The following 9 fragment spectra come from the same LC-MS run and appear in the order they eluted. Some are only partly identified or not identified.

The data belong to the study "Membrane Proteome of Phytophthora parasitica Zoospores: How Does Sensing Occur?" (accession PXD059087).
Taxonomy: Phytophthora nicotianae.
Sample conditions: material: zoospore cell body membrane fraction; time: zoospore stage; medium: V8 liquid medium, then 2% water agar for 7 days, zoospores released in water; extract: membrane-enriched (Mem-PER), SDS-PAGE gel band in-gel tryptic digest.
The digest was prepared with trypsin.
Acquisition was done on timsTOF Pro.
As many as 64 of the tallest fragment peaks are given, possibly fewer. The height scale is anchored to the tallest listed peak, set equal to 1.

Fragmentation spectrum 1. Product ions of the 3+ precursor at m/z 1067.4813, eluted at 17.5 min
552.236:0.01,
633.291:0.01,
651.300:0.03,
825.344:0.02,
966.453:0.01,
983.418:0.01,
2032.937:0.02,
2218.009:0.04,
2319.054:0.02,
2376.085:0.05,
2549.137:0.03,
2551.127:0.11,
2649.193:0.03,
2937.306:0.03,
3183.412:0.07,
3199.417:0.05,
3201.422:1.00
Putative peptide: TYTDAVC(pam)GTGETPTTVTASQGTNHAC(cam)AADTK
Estimated probability: 0.40
Identified fragments:
ion	m/z
y22	2218.009
y23	2319.054
y24	2376.085
y26	2649.193
b5	552.236
b6	651.300
b7	825.344
b9	983.418
b6-H2O	633.291

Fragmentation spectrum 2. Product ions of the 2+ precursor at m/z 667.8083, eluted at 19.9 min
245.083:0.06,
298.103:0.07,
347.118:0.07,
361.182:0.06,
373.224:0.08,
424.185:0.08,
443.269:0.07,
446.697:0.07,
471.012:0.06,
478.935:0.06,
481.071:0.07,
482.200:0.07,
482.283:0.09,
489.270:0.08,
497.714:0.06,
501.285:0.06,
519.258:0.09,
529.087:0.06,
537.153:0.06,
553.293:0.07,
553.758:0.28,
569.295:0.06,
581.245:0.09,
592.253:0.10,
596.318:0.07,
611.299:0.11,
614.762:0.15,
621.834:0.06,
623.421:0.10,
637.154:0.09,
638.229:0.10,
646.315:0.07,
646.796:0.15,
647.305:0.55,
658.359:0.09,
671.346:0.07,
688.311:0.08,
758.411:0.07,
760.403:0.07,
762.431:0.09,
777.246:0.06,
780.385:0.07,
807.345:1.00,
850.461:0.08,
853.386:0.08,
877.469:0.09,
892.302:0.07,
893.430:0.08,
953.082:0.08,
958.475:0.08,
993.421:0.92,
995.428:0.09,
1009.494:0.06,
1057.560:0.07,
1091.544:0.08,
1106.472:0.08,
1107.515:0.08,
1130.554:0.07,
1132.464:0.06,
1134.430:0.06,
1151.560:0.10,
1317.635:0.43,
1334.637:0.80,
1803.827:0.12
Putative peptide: Q(deam)VLWC(cam)QTEGGR
Estimated probability: 0.95
Identified fragments:
ion	m/z
y5	519.258
y6	647.305
y7	807.345
y8	993.421
y9²⁺	553.758
b5	688.311

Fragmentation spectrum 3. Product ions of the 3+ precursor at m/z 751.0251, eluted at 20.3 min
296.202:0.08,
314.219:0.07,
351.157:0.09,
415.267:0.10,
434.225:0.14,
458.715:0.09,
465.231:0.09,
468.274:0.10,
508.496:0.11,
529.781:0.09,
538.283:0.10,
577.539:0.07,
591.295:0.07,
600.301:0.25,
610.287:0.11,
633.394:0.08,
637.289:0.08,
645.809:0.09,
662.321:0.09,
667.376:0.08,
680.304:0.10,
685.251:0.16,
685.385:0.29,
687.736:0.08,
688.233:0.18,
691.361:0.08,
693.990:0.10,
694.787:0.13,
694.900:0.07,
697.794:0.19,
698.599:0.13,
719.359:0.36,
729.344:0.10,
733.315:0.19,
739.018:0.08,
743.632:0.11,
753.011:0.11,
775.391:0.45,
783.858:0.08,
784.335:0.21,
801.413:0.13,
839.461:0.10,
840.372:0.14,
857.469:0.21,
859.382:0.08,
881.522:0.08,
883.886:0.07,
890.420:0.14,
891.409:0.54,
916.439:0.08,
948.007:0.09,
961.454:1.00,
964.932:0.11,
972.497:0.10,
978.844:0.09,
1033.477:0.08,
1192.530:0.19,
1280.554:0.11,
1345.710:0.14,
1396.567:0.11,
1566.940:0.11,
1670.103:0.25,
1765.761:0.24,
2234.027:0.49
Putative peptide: LTVTAAQTAN(deam)SC(cam)AADGNGIADTK
Estimated probability: 0.85
Identified fragments:
ion	m/z
y4	434.225
y8	775.391
y9	890.420
y10	961.454
y12	1192.530
y14²⁺	697.794
y15²⁺	733.315
y18	1765.761
b7	685.385
b9	857.469
b10	972.497
b7-H2O	667.376
b9-H2O	839.461

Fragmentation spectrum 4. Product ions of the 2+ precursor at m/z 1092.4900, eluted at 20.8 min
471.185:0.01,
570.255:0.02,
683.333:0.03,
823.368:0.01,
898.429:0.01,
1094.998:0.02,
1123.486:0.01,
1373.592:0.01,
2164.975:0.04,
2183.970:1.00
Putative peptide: SAD(-h2o)GSAVIQSYNDATC(cam)GTAGTR
Estimated probability: 0.20
Close rivals: S(-h2o)ADGSAVIQSYNDATC(cam)GTAGTR, probability 0.10; SADGS(-h2o)AVIQSYNDATC(cam)GTAGTR, probability 0.10
Identified fragments (top candidate):
ion	m/z
y8	823.368
y11	1123.486
y13	1373.592
b6	471.185
b7	570.255
b8	683.333
b10	898.429
precursor	2183.970

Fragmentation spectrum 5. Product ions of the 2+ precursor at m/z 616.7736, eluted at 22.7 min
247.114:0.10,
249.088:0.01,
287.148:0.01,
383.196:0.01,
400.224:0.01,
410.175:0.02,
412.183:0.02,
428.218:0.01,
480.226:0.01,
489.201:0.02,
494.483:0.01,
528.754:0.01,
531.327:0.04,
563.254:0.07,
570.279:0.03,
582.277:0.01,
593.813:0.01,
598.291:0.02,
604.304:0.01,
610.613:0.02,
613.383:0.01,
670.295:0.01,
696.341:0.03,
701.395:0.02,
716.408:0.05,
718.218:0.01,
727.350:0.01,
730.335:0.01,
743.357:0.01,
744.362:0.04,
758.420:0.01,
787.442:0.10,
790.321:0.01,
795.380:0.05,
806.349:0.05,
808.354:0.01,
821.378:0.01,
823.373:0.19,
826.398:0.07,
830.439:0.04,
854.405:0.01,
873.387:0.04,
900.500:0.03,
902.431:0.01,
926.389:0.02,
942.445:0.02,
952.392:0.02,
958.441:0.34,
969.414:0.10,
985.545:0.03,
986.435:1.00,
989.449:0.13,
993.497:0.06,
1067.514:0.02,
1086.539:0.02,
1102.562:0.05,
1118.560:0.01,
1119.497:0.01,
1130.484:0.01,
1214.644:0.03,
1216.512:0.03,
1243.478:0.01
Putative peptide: NEYRPYYPM
Estimated probability: 0.99
Identified fragments:
ion	m/z
y2	247.114
y3	410.175
y5	670.295
y6	826.398
y7	989.449
b4	563.254
b6	823.373
b6²⁺	412.183
b7	986.435
b6-NH3	806.349
b7-NH3	969.414
a6	795.380
a7	958.441

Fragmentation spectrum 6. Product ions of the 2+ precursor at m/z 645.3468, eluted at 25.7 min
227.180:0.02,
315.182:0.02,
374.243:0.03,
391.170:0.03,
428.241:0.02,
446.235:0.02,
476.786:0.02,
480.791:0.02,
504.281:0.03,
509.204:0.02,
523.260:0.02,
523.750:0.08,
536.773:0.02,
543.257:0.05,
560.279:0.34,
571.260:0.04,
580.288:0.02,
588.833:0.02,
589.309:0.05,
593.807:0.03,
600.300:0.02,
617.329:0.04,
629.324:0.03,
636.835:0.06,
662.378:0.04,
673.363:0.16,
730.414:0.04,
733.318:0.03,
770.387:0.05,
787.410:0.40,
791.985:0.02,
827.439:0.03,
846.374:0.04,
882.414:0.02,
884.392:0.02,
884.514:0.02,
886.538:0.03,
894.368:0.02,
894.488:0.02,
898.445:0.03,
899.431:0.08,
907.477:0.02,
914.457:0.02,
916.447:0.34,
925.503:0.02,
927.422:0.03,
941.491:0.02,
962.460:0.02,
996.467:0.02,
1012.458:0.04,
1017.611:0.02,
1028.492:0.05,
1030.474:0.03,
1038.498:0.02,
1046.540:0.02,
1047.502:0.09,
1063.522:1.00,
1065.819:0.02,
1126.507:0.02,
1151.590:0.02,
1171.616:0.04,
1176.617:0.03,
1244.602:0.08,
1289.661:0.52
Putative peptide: LLFQ(deam)NINNNAK
Estimated probability: 0.98
Identified fragments:
ion	m/z
y4	446.235
y5	560.279
y6	673.363
y7	787.410
y8	916.447
y9	1063.522
b3	374.243
b5	617.329
b6	730.414
y5-NH3	543.257
y7-NH3	770.387
y8-NH3	899.431
y9-NH3²⁺	523.750
y10-NH3²⁺	580.288
b5-NH3	600.300
b7-NH3	827.439
precursor-NH3²⁺	636.835

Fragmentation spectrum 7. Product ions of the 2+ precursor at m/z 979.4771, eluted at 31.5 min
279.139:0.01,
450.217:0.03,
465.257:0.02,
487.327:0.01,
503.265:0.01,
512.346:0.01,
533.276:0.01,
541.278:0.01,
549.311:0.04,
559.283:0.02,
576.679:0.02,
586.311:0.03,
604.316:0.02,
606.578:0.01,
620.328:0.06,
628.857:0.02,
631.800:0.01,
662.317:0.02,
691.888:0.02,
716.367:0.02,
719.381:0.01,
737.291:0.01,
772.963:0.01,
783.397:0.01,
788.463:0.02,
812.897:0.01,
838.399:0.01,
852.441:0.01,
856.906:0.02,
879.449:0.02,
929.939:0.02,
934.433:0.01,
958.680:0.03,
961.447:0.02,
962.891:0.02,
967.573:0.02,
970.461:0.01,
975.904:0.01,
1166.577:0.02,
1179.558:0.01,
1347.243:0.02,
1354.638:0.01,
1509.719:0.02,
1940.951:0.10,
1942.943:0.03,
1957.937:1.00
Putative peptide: VFGAGATGMAW(diox)SAVAVSESK
Estimated probability: 0.35
Identified fragments:
ion	m/z
y4	450.217
y6	620.328
y11	1166.577
y13	1354.638
y19²⁺	929.939
b6	503.265
b7	604.316
precursor-H2O²⁺	970.461
precursor	1957.937

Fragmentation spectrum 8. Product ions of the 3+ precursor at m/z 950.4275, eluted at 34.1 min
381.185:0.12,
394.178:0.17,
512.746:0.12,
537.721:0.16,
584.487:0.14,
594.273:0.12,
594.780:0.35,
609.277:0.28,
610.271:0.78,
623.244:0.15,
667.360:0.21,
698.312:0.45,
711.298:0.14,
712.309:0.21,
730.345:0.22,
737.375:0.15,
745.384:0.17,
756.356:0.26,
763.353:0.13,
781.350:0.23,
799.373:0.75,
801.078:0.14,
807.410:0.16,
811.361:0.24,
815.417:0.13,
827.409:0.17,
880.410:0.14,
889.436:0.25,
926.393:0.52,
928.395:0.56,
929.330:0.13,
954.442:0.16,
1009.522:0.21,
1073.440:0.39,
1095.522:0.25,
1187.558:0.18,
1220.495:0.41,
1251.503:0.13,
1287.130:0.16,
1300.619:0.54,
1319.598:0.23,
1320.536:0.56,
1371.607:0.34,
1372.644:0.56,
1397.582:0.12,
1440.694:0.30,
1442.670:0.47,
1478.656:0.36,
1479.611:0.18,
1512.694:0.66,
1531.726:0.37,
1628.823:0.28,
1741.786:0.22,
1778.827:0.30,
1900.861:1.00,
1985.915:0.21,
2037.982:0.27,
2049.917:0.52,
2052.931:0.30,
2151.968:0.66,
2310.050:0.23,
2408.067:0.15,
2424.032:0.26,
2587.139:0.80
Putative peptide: VYYGGSATPQYLASAVM(ox)FDTTTNSC(cam)K picked at isotope +1
Estimated probability: 0.40
Identified fragments:
ion	m/z
y3	394.178
y5	609.277
y7	811.361
y8	926.393
y9	1073.440
y10	1220.495
y18	2049.917
b7	698.312
b8	799.373
b11	1187.558
b12	1300.619
b16	1628.823
b8-H2O	781.350
b14-H2O	1440.694
b15-NH3	1512.694

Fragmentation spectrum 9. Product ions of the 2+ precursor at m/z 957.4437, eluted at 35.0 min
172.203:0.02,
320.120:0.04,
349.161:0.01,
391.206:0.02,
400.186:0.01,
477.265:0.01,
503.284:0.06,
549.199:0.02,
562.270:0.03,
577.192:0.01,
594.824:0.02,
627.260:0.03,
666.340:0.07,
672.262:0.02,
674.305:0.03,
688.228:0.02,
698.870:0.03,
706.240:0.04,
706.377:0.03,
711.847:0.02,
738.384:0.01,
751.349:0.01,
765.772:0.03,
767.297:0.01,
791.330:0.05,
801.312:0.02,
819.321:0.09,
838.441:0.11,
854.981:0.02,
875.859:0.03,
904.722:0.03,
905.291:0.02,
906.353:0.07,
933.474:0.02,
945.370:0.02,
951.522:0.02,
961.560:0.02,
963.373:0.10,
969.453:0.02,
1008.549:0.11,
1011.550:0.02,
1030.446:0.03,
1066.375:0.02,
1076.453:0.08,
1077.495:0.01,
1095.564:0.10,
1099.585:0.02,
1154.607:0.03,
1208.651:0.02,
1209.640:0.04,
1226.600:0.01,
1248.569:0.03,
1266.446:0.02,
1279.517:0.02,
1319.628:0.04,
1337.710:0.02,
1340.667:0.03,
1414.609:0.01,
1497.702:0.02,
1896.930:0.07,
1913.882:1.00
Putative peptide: no reliable match